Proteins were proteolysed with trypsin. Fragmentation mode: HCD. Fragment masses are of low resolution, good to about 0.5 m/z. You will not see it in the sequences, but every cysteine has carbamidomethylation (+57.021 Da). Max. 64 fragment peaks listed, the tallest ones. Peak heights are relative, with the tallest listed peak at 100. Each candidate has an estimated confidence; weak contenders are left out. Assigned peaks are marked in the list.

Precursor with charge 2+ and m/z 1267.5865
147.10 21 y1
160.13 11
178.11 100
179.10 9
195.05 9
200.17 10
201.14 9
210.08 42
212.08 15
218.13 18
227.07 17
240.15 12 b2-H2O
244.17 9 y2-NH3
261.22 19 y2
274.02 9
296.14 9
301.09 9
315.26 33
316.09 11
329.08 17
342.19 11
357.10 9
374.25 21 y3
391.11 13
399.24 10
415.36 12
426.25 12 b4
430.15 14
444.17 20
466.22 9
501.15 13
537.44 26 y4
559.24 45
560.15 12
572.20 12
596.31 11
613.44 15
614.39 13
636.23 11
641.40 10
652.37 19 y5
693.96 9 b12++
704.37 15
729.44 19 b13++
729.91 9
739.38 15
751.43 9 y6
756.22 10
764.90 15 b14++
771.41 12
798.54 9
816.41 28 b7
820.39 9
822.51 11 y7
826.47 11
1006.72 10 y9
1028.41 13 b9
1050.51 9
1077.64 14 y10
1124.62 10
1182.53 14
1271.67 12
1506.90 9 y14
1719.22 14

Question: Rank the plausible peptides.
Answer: KEPACDDPDTEQAALAAVDYINK [0.99]